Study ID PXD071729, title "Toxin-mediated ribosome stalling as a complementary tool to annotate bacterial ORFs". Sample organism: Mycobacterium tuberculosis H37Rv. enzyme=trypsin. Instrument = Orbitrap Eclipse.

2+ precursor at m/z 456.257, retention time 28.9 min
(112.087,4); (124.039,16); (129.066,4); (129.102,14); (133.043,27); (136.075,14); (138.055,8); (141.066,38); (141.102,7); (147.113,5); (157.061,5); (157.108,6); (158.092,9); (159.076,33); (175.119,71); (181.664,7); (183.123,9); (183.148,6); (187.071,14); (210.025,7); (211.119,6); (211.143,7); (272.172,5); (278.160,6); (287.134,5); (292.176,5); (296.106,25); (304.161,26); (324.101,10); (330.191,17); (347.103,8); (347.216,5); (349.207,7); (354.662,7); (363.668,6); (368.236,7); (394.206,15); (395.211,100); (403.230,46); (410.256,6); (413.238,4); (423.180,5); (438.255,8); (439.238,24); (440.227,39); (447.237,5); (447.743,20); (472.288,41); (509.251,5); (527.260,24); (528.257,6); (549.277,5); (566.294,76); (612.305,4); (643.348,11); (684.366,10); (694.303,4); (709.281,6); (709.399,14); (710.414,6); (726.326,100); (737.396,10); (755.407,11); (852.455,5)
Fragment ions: {"y1+": 175.119, "y4+": 472.288, "y6+": 684.366, "y7+": 755.407, "b4+": 440.227, "b5+": 527.260, "b7+": 737.396, "y1-H2O+": 157.108, "y1-NH3+": 158.092, "y3-NH3+": 368.236, "b2-NH3+": 211.119, "b5-H2O+": 509.251, "a7+": 709.399, "prec-NH3++": 447.743, "imm(R-NH3)": 112.087}
Candidates, best first:
1. RAPDSPLR (confidence 0.99)
Mods: none; Chemical formula: C38H66N14O12; Calculated monoisotopic mass: 910.4985 Da; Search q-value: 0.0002; Protein match: Maltokinase (mak, O07177); Position in protein: 352-359; Protein's organism: Mycobacterium tuberculosis
Likely also present: GEC[Carbamidomethyl]YVER [z=2] - b2+ 187.071, y2+ 304.161, b3+ 347.103, y3+ 403.230, y4+ 566.294, y5+ 726.326